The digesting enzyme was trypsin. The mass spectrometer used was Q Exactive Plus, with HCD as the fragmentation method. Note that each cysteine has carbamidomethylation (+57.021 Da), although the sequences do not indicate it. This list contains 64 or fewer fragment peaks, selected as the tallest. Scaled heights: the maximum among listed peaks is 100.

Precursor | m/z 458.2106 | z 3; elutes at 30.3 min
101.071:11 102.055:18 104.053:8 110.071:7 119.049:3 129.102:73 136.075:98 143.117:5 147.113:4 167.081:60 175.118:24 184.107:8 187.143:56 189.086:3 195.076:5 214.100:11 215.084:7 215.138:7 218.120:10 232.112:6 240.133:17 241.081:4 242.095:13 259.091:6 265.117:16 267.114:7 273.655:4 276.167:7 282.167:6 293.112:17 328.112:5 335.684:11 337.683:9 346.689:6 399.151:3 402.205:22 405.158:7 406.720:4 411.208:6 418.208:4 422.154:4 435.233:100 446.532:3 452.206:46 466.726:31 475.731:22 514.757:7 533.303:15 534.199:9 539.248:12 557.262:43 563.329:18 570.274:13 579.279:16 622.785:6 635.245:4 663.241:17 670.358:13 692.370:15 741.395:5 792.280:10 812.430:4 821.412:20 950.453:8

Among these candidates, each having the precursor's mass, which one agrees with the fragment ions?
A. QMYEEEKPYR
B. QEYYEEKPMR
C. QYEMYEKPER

Which one? A, QMYEEEKPYR. Looking at matched b and y ions, we get 13 for A, 2 for B and 4 for C.

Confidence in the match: 99%
Peaks accounted for: 101.071 a1 | 102.055 imm E | 104.053 imm M | 136.075 imm Y | 175.118 y1 | 218.120 y3^2+ | 232.112 a2 | 241.081 int(EE-H2O) | 242.095 b2-H2O | 259.091 int(EE) | 265.117 int(YE-CO) | 273.655 y4-NH3^2+ | 282.167 y4^2+ | 293.112 int(YE) | 337.683 y5-H2O^2+ | 346.689 y5^2+ | 402.205 y6-H2O^2+ | 405.158 b3-H2O | 411.208 y6^2+ | 418.208 y3-NH3 | 422.154 int(YEE) | 435.233 y3 | 452.206 p-H2O^3+ | 466.726 y7-H2O^2+ | 475.731 y7^2+ | 534.199 b4-H2O | 557.262 y8^2+ | 563.329 y4 | 622.785 y9^2+ | 663.241 b5-H2O | 692.370 y5 | 792.280 b6-H2O | 821.412 y6 | 950.453 y7
Likely interfering peptide: TIESEAAHGTVTR/3 at m/z 457.90, with 215.138 b2 | 276.167 y2 | 533.303 y5 | 670.358 y6 | 741.395 y7 | 812.430 y8